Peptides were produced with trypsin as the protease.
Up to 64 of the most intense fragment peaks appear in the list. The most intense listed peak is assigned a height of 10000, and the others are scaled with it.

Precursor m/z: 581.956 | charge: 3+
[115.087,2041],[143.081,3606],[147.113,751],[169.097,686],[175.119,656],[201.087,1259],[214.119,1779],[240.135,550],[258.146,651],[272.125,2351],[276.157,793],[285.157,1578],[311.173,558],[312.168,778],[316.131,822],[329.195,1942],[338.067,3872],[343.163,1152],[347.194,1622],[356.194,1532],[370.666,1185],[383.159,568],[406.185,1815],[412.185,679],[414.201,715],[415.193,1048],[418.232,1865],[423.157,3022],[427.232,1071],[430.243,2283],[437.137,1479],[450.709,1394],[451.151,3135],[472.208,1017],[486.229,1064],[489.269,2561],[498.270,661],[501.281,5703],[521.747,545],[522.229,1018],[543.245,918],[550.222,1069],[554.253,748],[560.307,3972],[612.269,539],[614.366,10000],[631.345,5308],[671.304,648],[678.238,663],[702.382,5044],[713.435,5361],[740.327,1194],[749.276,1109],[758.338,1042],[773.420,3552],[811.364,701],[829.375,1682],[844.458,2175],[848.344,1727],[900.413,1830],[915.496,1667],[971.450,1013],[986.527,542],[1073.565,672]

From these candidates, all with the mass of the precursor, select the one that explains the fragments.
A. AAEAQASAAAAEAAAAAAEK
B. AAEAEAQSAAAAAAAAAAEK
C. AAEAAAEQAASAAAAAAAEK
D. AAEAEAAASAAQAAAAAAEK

Choice B (AAEAEAQSAAAAAAAAAAEK). b and y ions matched: 11 for A, 23 for B, 14 for C and 13 for D.

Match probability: 99%
Annotation: [(147.113, "y1"), (276.157, "y2"), (347.194, "y3"), (418.232, "y4"), (489.269, "y5"), (560.307, "y6"), (631.345, "y7"), (702.382, "y8"), (773.420, "y9"), (844.458, "y10"), (915.496, "y11"), (986.527, "y12"), (1073.565, "y13"), (143.081, "b2"), (272.125, "b3"), (343.163, "b4"), (472.208, "b5"), (543.245, "b6"), (671.304, "b7"), (758.338, "b8"), (829.375, "b9"), (900.413, "b10"), (971.450, "b11"), (258.146, "y2-H2O"), (740.327, "b8-H2O"), (811.364, "b9-H2O"), (115.087, "a2"), (201.087, "int AE"), (214.119, "int AAA"), (285.157, "int AAAA")]